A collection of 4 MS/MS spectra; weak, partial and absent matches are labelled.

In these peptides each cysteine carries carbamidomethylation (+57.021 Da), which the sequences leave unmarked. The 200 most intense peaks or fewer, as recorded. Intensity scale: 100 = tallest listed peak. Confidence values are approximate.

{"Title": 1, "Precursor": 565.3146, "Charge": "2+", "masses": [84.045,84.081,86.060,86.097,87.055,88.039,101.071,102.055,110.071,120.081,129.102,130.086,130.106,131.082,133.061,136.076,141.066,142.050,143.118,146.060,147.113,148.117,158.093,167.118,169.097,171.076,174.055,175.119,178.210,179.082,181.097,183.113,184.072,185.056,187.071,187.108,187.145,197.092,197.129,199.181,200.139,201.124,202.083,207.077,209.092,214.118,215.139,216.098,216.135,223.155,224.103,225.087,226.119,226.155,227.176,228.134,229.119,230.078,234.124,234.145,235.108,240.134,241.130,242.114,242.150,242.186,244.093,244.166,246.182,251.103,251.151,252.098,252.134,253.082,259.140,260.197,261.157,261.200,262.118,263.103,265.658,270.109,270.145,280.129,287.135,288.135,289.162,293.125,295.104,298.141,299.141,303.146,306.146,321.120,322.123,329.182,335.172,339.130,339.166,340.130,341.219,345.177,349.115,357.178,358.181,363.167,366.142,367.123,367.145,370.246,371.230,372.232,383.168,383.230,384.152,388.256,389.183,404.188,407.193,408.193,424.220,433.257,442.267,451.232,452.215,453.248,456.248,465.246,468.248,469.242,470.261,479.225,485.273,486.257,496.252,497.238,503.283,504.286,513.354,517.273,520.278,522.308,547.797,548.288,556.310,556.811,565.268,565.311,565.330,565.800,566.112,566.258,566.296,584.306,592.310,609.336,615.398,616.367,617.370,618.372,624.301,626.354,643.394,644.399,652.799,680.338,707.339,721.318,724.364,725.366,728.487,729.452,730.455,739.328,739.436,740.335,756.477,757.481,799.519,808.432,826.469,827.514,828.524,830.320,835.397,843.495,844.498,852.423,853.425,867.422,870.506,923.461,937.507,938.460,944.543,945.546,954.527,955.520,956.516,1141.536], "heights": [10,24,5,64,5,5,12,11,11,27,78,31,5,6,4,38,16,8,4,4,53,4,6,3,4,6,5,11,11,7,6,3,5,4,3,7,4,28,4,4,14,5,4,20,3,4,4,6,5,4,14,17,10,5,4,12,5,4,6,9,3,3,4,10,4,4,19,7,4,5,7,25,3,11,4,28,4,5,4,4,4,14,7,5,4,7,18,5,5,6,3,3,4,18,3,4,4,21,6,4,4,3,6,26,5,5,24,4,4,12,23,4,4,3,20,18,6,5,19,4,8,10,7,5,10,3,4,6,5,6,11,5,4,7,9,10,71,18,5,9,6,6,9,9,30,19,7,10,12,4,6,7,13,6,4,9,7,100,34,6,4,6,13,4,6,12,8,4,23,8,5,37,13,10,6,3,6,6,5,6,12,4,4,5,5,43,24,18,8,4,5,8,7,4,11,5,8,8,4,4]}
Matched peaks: -
Best candidate: no confident match

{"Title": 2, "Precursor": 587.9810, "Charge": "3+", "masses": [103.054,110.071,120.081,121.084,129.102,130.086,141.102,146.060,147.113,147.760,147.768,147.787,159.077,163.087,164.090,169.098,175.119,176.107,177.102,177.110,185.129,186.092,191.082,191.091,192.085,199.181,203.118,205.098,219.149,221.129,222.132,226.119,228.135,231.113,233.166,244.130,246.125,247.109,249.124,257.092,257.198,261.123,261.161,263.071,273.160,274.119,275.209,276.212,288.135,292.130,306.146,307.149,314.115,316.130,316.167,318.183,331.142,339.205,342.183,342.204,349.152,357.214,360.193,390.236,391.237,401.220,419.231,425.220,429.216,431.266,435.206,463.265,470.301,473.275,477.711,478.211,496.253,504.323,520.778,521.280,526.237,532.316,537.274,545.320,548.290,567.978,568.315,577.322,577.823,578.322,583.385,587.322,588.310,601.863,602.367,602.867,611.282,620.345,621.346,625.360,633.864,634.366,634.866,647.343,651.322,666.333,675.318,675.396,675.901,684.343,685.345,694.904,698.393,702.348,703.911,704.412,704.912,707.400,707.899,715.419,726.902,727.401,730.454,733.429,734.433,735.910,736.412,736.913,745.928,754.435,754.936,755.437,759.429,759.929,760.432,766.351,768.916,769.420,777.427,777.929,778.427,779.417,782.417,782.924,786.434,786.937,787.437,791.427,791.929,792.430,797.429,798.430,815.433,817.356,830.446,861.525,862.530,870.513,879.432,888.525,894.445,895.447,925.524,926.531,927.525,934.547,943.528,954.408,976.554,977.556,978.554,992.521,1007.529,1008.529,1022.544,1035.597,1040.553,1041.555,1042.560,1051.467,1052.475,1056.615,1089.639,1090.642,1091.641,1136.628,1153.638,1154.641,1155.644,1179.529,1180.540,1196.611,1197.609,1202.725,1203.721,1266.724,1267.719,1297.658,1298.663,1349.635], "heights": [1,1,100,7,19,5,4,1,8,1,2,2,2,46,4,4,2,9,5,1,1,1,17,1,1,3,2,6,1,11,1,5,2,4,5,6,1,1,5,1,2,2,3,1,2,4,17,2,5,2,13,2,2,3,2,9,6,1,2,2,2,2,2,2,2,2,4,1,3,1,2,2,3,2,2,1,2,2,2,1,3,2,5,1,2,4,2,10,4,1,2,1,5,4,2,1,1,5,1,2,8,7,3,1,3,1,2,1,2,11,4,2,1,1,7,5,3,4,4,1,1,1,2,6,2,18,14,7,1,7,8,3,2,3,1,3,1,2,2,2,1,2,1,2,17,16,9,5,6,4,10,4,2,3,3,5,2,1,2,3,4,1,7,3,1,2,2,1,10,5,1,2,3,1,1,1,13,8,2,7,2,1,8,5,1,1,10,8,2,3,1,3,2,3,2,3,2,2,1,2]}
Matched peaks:
147.11  y(1)+ +K
275.21  y(2)+ +K
390.24  y(3)+ +D
537.27  y(4)+ +M[Oxidation]
684.34  y(5)+ +F
797.43  y(6)+ +L
925.52  y(7)+ +K
463.27  y(7)++
1040.55  y(8)+ +D
520.78  y(8)++
1153.64  y(9)+ +L
577.32  y(9)++
1266.72  y(10)+ +L
633.86  y(10)++
707.40  y(11)++ +F
735.91  y(12)++ +G
786.43  y(13)++ +T
129.10  y(1)-H2O+
130.09  y(1)-NH3+
257.20  y(2)-H2O+
473.28  y(4)-CH4SO+
620.35  y(5)-CH4SO+
666.33  y(5)-H2O+
733.43  y(6)-CH4SO+
779.42  y(6)-H2O+
861.53  y(7)-CH4SO+
431.27  y(7)-CH4SO++
976.55  y(8)-CH4SO+
1022.54  y(8)-H2O+
1089.64  y(9)-CH4SO+
545.32  y(9)-CH4SO++
1202.73  y(10)-CH4SO+
601.86  y(10)-CH4SO++
675.40  y(11)-CH4SO++
698.39  y(11)-H2O++
703.91  y(12)-CH4SO++
726.90  y(12)-H2O++
754.44  y(13)-CH4SO++
777.43  y(13)-H2O++
159.08  TG internal
177.10  GF-CO internal
205.10  GF internal
233.17  FL-CO internal
244.13  DK internal
261.16  FL internal
263.07  M[Oxidation]D internal
288.14  TGF-H2O internal
306.15  TGF internal
318.18  GFL internal
342.20  LLD internal
357.21  LDK internal
419.23  TGFL internal
470.30  LLDK internal
120.08  F immonium
121.08  F immonium iso1
276.21  y(2)+ iso1
307.15  TGF internal iso1
521.28  y(8)++ iso1
577.82  y(9)++ iso1
578.32  y(9)++ iso2
602.37  y(10)-CH4SO++ iso1
602.87  y(10)-CH4SO++ iso2
621.35  y(5)-CH4SO+ iso1
634.37  y(10)++ iso1
634.87  y(10)++ iso2
675.90  y(11)-CH4SO++ iso1
685.35  y(5)+ iso1
704.41  y(12)-CH4SO++ iso1
704.91  y(12)-CH4SO++ iso2
707.90  y(11)++ iso1
727.40  y(12)-H2O++ iso1
734.43  y(6)-CH4SO+ iso1
736.41  y(12)++ iso1
736.91  y(12)++ iso2
754.94  y(13)-CH4SO++ iso1
755.44  y(13)-CH4SO++ iso2
777.93  y(13)-H2O++ iso1
778.43  y(13)-H2O++ iso2
786.94  y(13)++ iso1
787.44  y(13)++ iso2
798.43  y(6)+ iso1
862.53  y(7)-CH4SO+ iso1
926.53  y(7)+ iso1
927.53  y(7)+ iso2
977.56  y(8)-CH4SO+ iso1
978.55  y(8)-CH4SO+ iso2
1041.56  y(8)+ iso1
1042.56  y(8)+ iso2
1090.64  y(9)-CH4SO+ iso1
1091.64  y(9)-CH4SO+ iso2
1154.64  y(9)+ iso1
1155.64  y(9)+ iso2
1203.72  y(10)-CH4SO+ iso1
1267.72  y(10)+ iso1
Best candidate: [Acetyl]-FTGFLLDKLFM[Oxidation]DKK as its M+1 isotope, 99%

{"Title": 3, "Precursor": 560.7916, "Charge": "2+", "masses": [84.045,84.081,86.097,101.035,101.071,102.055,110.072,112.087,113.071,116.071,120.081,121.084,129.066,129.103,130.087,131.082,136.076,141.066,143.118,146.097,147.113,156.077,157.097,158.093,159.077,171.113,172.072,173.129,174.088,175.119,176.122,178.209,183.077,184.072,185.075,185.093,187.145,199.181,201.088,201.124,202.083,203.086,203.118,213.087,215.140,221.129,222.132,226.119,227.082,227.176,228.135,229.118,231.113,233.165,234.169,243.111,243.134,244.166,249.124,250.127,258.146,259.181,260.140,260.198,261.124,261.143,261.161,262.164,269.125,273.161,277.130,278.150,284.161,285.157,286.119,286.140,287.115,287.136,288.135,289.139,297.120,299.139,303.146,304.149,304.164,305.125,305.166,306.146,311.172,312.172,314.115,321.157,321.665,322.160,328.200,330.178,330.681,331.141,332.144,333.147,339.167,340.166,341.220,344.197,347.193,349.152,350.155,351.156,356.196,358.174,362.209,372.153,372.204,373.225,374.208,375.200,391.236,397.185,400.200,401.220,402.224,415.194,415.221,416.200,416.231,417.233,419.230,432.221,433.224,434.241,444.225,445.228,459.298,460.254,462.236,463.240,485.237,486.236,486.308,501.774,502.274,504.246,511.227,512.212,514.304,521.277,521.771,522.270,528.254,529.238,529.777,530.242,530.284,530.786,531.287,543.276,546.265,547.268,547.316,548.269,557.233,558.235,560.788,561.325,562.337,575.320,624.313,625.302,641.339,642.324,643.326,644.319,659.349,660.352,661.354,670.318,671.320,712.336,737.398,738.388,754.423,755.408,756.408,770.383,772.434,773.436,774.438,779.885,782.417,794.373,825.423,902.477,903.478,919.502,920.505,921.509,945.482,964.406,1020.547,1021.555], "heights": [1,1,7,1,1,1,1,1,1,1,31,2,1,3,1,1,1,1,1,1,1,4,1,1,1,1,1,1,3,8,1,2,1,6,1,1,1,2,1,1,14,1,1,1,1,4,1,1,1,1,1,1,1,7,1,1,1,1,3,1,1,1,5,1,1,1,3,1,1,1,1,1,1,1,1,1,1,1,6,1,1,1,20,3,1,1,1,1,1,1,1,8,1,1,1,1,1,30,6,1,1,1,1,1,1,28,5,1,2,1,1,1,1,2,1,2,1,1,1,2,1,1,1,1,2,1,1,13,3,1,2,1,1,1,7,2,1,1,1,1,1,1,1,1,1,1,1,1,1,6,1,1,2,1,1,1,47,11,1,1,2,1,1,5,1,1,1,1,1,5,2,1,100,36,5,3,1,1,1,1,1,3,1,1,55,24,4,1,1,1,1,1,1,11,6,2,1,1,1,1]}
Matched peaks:
175.12  y(1)+ +R
304.16  y(2)+ +E
375.20  y(3)+ +A
432.22  y(4)+ +G
546.27  y(5)+ +N
659.35  y(6)+ +I
330.18  y(6)++
772.43  y(7)+ +I
919.50  y(8)+ +F
460.25  y(8)++
1020.55  y(9)+ +T
201.09  b(2)+ +[Acetyl]-GT
158.09  y(1)-NH3+
287.14  y(2)-NH3+
358.17  y(3)-NH3+
415.19  y(4)-NH3+
528.25  y(5)-H2O+
529.24  y(5)-NH3+
641.34  y(6)-H2O+
642.32  y(6)-NH3+
321.67  y(6)-NH3++
754.42  y(7)-H2O+
755.41  y(7)-NH3+
902.48  y(8)-NH3+
501.77  y(9)-H2O++
183.08  b(2)-H2O+
101.07  GA-CO internal
129.07  GA internal
172.07  NG internal
199.18  II-CO internal
221.13  TF-CO internal
227.18  II internal
228.14  IN internal
231.11  TF-H2O internal
233.17  FI-CO internal
243.11  NGA internal
249.12  TF internal
261.16  FI internal
285.16  ING internal
341.22  IIN internal
344.20  TFI-H2O internal
356.20  INGA internal
362.21  TFI internal
372.15  NGAE internal
84.05  E-H2O immonium
86.10  L/I immonium
102.06  E immonium
112.09  R-NH3 immonium
120.08  F immonium
121.08  F immonium iso1
176.12  y(1)+ iso1
222.13  TF-CO internal iso1
234.17  FI-CO internal iso1
250.13  TF internal iso1
262.16  FI internal iso1
305.17  y(2)+ iso1
322.16  y(6)-NH3++ iso1
330.68  y(6)++ iso1
416.20  y(4)-NH3+ iso1
433.22  y(4)+ iso1
502.27  y(9)-H2O++ iso1
530.24  y(5)-NH3+ iso1
547.27  y(5)+ iso1
548.27  y(5)+ iso2
643.33  y(6)-NH3+ iso1
644.32  y(6)-NH3+ iso2
660.35  y(6)+ iso1
661.35  y(6)+ iso2
756.41  y(7)-NH3+ iso1
773.44  y(7)+ iso1
774.44  y(7)+ iso2
903.48  y(8)-NH3+ iso1
920.51  y(8)+ iso1
921.51  y(8)+ iso2
1021.56  y(9)+ iso1
Best candidate: [Acetyl]-GTFIINGAER as its M+1 isotope, 90%

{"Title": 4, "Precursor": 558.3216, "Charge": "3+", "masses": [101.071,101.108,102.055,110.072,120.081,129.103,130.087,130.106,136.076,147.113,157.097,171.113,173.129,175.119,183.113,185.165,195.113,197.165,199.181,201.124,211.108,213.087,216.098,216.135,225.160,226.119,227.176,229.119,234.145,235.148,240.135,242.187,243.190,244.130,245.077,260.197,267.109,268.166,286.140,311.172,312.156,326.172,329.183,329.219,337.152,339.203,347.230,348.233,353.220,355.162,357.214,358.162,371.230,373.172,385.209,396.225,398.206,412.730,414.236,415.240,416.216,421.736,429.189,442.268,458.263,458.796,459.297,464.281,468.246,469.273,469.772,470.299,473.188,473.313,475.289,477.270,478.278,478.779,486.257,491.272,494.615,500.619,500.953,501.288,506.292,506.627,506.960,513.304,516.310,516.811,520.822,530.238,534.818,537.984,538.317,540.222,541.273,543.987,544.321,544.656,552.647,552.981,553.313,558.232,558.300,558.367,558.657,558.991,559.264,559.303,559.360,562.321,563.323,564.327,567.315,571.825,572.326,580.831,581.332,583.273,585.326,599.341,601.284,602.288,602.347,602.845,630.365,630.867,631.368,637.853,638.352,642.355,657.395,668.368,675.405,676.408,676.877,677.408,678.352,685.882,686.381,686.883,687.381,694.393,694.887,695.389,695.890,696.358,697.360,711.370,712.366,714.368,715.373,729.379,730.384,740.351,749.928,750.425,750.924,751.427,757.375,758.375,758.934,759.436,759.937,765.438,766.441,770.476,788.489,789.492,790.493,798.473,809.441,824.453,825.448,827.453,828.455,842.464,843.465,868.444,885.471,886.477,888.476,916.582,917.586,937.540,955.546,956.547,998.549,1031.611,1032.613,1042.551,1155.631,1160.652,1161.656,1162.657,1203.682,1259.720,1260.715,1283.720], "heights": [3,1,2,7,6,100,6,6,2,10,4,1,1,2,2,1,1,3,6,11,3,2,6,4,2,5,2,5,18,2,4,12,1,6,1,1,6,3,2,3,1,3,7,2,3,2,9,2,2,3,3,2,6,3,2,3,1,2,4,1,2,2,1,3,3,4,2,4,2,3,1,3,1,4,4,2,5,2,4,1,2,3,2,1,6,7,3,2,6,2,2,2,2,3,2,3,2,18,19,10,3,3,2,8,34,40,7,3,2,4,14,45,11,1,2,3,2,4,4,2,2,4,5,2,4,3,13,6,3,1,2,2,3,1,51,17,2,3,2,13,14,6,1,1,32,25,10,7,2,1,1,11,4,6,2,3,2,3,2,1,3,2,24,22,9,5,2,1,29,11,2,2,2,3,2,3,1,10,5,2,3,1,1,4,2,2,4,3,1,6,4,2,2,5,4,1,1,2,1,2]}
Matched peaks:
147.11  y(1)+ +K
234.15  y(2)+ +S
347.23  y(3)+ +L
475.29  y(4)+ +Q
562.32  y(5)+ +S
675.41  y(6)+ +I
788.49  y(7)+ +L
916.58  y(8)+ +K
458.80  y(8)++
1031.61  y(9)+ +D
516.31  y(9)++
1160.65  y(10)+ +E
580.83  y(10)++
1259.72  y(11)+ +V
630.37  y(11)++
694.89  y(12)++ +E
758.93  y(13)++ +K
506.29  y(13)+++
599.34  b(10)++
129.10  y(1)-H2O+
130.09  y(1)-NH3+
216.14  y(2)-H2O+
329.22  y(3)-H2O+
458.26  y(4)-NH3+
657.40  y(6)-H2O+
770.48  y(7)-H2O+
571.83  y(10)-H2O++
685.88  y(12)-H2O++
749.93  y(13)-H2O++
750.43  y(13)-NH3++
173.13  IS-CO internal
183.11  IS-H2O internal
199.18  LI-CO internal
201.12  IS internal
211.11  EV-H2O internal
216.10  SQ internal
227.18  LI internal
229.12  EV internal
242.19  KL internal
244.13  DK internal
245.08  ED internal
311.17  ISQ-H2O internal
329.18  ISQ internal
339.20  KEV-H2O internal
355.16  EDK-H2O internal
357.21  KEV internal
358.16  EVE internal
373.17  EDK internal
416.22  SQLS internal
442.27  LISQ internal
470.30  DKLI internal
473.19  EVED internal
486.26  KEVE internal
101.07  Q immonium
101.11  K immonium
102.06  E immonium
130.11  y(1)-H2O+ iso1
235.15  y(2)+ iso1
243.19  KL internal iso1
348.23  y(3)+ iso1
459.30  y(8)++ iso1
506.63  y(13)+++ iso1
506.96  y(13)+++ iso2
516.81  y(9)++ iso1
563.32  y(5)+ iso1
564.33  y(5)+ iso2
572.33  y(10)-H2O++ iso1
581.33  y(10)++ iso1
630.87  y(11)++ iso1
631.37  y(11)++ iso2
676.41  y(6)+ iso1
677.41  y(6)+ iso2
686.38  y(12)-H2O++ iso1
686.88  y(12)-H2O++ iso2
687.38  y(12)-H2O++ iso3
695.39  y(12)++ iso1
695.89  y(12)++ iso2
750.92  y(13)-NH3++ iso1
751.43  y(13)-NH3++ iso2
759.44  y(13)++ iso1
759.94  y(13)++ iso2
789.49  y(7)+ iso1
790.49  y(7)+ iso2
917.59  y(8)+ iso1
1032.61  y(9)+ iso1
1161.66  y(10)+ iso1
1162.66  y(10)+ iso2
1260.72  y(11)+ iso1
Best candidate: [Acetyl]-LKEVEDKLISQLSK as its M+1 isotope, 99%

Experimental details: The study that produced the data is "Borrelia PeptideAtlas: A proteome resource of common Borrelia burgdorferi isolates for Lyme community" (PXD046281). Organism of origin: Borreliella burgdorferi. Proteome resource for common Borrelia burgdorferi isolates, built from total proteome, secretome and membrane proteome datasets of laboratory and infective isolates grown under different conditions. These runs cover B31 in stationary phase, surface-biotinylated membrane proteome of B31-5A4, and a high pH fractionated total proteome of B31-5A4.